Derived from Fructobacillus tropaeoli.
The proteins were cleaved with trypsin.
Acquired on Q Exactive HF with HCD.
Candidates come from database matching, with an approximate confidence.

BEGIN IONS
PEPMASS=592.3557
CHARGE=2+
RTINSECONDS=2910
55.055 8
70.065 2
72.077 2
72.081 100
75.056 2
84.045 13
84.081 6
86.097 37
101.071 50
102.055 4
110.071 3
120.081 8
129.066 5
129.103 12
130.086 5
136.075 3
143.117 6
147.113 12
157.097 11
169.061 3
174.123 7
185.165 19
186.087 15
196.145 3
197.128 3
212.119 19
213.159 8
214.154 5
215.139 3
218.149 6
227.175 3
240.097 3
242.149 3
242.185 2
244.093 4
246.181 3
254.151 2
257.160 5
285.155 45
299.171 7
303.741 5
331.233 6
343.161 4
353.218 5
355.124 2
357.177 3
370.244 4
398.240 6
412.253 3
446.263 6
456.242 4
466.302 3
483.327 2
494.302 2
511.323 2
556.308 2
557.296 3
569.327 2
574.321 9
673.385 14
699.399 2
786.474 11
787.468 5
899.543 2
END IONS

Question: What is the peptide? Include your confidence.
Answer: VGQILVQDLAK, 99%

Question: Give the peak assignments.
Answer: V immonium = 72.081; Q immonium = 101.071; b3 = 285.155; L/I immonium = 86.097; int(LV-CO) = 185.165; int(GQ) = 186.087; y6 = 673.385; Q-NH3 immonium = 84.045; a2 = 129.103; y1 = 147.113; b2 = 157.097; y7 = 786.474; y5 = 574.321; int(LV) = 213.159; int(GQI) = 299.171; K-NH3 immonium = 84.081; y4 = 446.263; y2 = 218.149; y3 = 331.233; b4 = 398.240; y1-NH3 = 130.086; int(QI-CO) = 214.154; a3 = 257.160; int(VQD) = 343.161; int(LVQD) = 456.242; a4 = 370.244; int(QD) = 244.093; int(QDL) = 357.177; int(IL) = 227.175; int(QI) = 242.149; int(GQIL) = 412.253; y5-NH3 = 557.296; a5 = 483.327; b5-NH3 = 494.302; b5 = 511.323; y5-H2O = 556.308

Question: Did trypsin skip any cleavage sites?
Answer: No.

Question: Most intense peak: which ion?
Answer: m/z 72.081: V immonium, the immonium ion of valine.